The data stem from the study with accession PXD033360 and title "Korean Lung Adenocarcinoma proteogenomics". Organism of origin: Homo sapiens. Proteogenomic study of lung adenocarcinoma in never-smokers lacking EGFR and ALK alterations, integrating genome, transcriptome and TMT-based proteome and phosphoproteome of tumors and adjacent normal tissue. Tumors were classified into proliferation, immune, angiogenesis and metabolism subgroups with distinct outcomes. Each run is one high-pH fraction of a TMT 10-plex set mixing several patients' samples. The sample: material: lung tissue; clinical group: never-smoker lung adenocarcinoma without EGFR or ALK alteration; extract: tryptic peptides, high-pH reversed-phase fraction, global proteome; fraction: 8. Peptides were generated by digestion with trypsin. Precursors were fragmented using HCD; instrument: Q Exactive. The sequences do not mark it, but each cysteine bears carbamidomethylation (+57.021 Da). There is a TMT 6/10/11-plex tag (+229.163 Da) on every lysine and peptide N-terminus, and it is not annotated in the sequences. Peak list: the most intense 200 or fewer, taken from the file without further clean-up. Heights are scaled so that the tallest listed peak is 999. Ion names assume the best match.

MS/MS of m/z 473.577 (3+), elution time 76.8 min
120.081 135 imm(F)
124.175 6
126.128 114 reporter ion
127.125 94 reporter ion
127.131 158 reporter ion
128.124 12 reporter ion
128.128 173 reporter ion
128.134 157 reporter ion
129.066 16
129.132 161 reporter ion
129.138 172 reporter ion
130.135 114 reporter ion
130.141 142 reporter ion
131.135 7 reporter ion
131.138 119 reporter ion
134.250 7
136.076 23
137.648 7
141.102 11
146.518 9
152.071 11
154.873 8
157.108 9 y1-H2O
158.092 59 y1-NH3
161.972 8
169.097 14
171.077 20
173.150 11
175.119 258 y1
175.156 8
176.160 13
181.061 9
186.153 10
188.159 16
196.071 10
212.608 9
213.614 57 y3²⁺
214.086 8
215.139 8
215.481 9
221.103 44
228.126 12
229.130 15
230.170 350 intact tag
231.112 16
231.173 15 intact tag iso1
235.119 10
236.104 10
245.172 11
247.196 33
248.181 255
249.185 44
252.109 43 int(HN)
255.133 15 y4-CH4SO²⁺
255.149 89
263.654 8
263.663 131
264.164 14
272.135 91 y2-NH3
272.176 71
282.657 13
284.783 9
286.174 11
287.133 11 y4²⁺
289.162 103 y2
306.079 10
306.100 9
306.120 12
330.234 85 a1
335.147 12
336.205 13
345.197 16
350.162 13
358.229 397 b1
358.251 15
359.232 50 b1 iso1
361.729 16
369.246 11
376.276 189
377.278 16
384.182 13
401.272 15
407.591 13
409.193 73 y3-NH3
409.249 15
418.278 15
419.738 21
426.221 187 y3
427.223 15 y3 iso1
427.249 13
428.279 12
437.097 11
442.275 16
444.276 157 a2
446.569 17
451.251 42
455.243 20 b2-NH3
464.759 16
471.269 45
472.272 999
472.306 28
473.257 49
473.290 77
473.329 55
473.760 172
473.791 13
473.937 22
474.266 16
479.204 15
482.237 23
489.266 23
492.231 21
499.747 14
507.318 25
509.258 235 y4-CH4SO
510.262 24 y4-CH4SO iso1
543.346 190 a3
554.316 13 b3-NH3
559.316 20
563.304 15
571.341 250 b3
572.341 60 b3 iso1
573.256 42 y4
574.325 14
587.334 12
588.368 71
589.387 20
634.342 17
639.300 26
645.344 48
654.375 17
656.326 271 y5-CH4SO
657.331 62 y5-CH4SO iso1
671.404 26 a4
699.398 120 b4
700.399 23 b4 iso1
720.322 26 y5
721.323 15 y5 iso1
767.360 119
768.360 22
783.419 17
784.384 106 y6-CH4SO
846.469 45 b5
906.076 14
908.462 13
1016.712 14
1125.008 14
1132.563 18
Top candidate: QNVQFM(ox)HNR
Conf.: secure
Could also be: nothing close
Mods: oxidation on M6
Theoretical neutral mass: 1417.7088 Da
Intensity explained: 58%
Bonds covered: 7 of 8
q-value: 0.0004
Measured neutral mass: 1417.709 Da
Order taken from the database: N2-V3